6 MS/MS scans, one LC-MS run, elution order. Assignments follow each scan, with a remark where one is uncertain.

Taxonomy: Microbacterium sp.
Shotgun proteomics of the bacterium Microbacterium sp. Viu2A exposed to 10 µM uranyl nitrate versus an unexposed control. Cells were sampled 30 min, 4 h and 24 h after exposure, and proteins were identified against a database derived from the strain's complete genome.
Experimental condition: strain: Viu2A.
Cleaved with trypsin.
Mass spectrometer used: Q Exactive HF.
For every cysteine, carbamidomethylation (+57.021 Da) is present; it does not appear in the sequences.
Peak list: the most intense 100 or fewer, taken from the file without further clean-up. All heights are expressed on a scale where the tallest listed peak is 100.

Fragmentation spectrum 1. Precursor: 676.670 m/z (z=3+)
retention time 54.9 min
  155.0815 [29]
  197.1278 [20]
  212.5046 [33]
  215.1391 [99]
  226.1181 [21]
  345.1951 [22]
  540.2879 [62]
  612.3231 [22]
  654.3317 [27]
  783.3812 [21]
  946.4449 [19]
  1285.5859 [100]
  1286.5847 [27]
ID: EIPGAFKPNQYENPNGPR, probability 0.90
Modifications: none
Chemical formula: C90H134N26O28
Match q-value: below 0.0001
Measured neutral mass: 2026.988 Da
Annotation: [(155.08, "internal PG"), (215.14, "a(2)"), (226.12, "internal PGA"), (540.29, "y(5)"), (654.33, "y(6)"), (783.38, "y(7)"), (946.44, "y(8)"), (1285.59, "y(11)"), (1286.58, "y(11) M+1")]

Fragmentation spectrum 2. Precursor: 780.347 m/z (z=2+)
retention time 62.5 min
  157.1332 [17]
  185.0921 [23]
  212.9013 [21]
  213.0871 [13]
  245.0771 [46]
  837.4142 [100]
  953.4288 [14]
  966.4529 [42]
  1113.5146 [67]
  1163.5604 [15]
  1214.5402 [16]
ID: DETTFEPTTYAER, probability 0.90
Modifications: none
Chemical formula: C67H98N16O27
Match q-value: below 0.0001
From protein: Uracil phosphoribosyltransferase (upp, A0ACD4B8R1)
Measured neutral mass: 1558.679 Da
Annotation: [(245.08, "b(2)"), (837.41, "y(7)"), (966.45, "y(8)"), (1113.51, "y(9)")]

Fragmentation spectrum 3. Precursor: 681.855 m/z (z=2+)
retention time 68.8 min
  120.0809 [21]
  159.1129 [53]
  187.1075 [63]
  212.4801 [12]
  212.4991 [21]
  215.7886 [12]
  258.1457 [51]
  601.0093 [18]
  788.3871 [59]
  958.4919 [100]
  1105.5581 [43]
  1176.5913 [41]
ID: SVAFGLEQVQER, probability 0.90
Modifications: none
Chemical formula: C59H95N17O20
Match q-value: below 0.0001
From protein: Chromosome segregation protein SMC (smc, A0ACD4B1L5)
Measured neutral mass: 1361.695 Da
Annotation: [(120.08, "immonium F"), (159.11, "a(2)"), (187.11, "b(2)"), (258.15, "b(3)"), (788.39, "y(6)"), (958.49, "y(8)"), (1105.56, "y(9)"), (1176.59, "y(10)")]

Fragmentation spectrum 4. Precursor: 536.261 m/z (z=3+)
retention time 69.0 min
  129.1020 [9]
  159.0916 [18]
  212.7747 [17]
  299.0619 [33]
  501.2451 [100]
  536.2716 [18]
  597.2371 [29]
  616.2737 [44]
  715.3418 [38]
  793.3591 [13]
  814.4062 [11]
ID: WSDHAPVVVDYRY, probability 0.90
Modifications: none
Chemical formula: C75H103N19O21
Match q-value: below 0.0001
Measured neutral mass: 1605.761 Da
Annotation: [(159.09, "immonium W"), (501.25, "y(3)"), (597.24, "b(5)"), (616.27, "y(4)"), (715.34, "y(5)"), (793.36, "b(7)"), (814.41, "y(6)")]

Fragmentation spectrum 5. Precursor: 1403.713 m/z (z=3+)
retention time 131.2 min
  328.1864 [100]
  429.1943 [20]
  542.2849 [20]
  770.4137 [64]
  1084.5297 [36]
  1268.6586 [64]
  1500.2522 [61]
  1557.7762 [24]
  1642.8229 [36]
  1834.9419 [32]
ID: IVDVDPSTVAVDGPVYDRPVAYPTWIDALQADAAENLPR, probability 0.60; or other, probability 0.40
Measured neutral mass: 4208.117 Da
Annotation: [(328.19, "b(3)"), (429.19, "internal VDVD"), (542.28, "b(5)"), (770.41, "y(7)"), (1084.53, "y(10)"), (1268.66, "b(13)")]

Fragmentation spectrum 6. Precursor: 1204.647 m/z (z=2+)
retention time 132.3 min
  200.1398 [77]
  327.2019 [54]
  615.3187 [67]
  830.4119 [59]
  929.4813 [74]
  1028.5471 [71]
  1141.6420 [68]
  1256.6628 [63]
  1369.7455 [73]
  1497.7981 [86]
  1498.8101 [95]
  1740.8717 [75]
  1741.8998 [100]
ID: NIVDLINEGAIDIVVNTPSGGAAR, probability 0.90
Modifications: none
Chemical formula: C103H174N30O36
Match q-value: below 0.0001
From protein: Carbamoyl phosphate synthase large chain (carB, A0AAJ5VEA5)
Measured neutral mass: 2407.279 Da
Annotation: [(200.14, "a(2)"), (327.20, "b(3)"), (615.32, "y(7)"), (830.41, "y(9)"), (929.48, "y(10)"), (1028.55, "y(11)"), (1141.64, "y(12)"), (1256.66, "y(13)"), (1369.75, "y(14)"), (1497.80, "y(16)"), (1498.81, "y(16) M+1"), (1740.87, "y(18)")]